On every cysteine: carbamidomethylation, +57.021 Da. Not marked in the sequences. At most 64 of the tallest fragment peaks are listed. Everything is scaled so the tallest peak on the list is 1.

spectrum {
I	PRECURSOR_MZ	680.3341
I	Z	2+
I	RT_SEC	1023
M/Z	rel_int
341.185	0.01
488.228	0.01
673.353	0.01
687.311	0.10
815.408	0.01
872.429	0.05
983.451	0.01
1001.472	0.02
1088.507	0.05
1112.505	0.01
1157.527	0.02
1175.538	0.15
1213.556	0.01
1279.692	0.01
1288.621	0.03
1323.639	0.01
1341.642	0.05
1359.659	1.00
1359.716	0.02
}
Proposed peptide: ALSSEGKPY(+79.97)VTK - 99%
Elemental formula: C57H95N14O22P | Mass error: +3.9 ppm | Intensity explained: 92% | Bonds covered: 9 of 11 | From protein: Spectrin alpha chain, non-erythrocytic 1 (SPTAN1, Q13813) | Organism: Homo sapiens | Precursor neutral mass: 1358.654 Da | Order not shown by the fragments: P8-V10
Peak labels: 341.185 (b4-H2O); 673.353 (b7); 687.311 (y5); 815.408 (y6); 872.429 (y7); 1001.472 (y8); 1088.507 (y9); 1112.505 (b10); 1157.527 (y10-H2O); 1175.538 (y10); 1213.556 (b11); 1288.621 (y11); 1359.659 (precursor)

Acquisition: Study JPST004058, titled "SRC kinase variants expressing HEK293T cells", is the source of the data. The sample was taken from Homo sapiens. Recorded for this sample: strain: HEK293T; material: cell lysate; extract: TiO2 phosphopeptide enrichment. Digestion was done with trypsin.